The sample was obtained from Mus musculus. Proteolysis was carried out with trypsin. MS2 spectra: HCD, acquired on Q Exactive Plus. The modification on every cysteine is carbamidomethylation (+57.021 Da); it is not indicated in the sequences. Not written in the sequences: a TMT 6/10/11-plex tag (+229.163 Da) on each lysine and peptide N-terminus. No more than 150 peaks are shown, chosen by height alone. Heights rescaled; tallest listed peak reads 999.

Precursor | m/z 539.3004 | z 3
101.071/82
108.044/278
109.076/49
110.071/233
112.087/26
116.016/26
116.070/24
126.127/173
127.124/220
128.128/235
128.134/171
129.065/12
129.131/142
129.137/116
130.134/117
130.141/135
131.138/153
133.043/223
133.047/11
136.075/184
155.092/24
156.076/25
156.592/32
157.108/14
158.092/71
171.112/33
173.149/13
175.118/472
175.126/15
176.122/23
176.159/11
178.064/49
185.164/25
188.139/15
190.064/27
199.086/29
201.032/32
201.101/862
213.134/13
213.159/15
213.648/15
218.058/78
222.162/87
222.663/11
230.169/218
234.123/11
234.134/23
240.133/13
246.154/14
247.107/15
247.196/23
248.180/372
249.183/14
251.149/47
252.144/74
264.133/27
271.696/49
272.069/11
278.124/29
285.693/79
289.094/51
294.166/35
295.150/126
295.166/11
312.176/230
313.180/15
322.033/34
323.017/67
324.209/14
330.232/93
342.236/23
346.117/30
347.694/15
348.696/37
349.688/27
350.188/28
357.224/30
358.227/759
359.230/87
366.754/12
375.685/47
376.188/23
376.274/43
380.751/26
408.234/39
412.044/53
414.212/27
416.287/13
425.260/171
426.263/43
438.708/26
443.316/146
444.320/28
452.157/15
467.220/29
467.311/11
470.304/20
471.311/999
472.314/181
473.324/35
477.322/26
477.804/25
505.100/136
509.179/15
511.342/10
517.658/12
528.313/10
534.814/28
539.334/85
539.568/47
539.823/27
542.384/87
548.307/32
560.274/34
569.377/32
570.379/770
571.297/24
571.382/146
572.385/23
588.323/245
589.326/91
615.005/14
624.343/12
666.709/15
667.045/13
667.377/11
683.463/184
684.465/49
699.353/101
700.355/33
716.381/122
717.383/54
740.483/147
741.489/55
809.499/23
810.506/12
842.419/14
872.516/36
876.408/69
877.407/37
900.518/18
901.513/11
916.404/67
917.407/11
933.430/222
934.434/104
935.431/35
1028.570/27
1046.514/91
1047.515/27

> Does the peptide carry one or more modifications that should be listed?
The answer is no.

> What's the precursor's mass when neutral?
1614.879 Da. Working: subtract the proton mass 1.00728 from the m/z, then multiply by 3.

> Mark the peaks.
101.071 → imm Q
110.071 → imm H
112.087 → imm R-NH3
126.127 → reporter ion
127.124 → reporter ion
128.128 → reporter ion
128.134 → reporter ion
129.131 → reporter ion
129.137 → reporter ion
130.134 → reporter ion
130.141 → reporter ion
131.138 → reporter ion
133.043 → imm C(cam)
136.075 → imm Y
156.592 → y2²⁺
157.108 → y1-H2O
158.092 → y1-NH3
171.112 → LG internal
175.118 → y1
176.122 → y1 iso1
185.164 → IV-CO internal
190.064 → GC-CO internal
213.134 → y3²⁺
213.159 → IV internal
218.058 → GC internal
230.169 → tag ion
251.149 → LH internal
289.094 → CQ internal
294.166 → y2-H2O
295.150 → y2-NH3
295.166 → y2-H2O iso1
312.176 → y2
313.180 → y2 iso1
330.232 → a1
346.117 → GCQ internal
358.227 → b1
359.230 → b1 iso1
408.234 → y3-NH3
414.212 → YLH internal
425.260 → y3
426.263 → y3 iso1
438.708 → y6²⁺
443.316 → a2
444.320 → a2 iso1
452.157 → CQY internal
467.220 → y7²⁺
471.311 → b2
472.314 → b2 iso1
509.179 → GCQY internal
542.384 → a3
570.379 → b3
571.297 → y4-NH3
571.382 → b3 iso1
572.385 → b3 iso2
588.323 → y4
589.326 → y4 iso1
683.463 → b4
684.465 → b4 iso1
699.353 → y5-NH3
700.355 → y5-NH3 iso1
716.381 → y5
717.383 → y5 iso1
740.483 → b5
741.489 → b5 iso1
872.516 → a6
876.408 → y6
877.407 → y6 iso1
900.518 → b6
916.404 → y7-NH3
917.407 → y7-NH3 iso1
933.430 → y7
934.434 → y7 iso1
935.431 → y7 iso2
1028.570 → b7
1046.514 → y8
1047.515 → y8 iso1

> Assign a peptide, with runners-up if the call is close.
QIVLGCQYLHR
Probability correct: 99%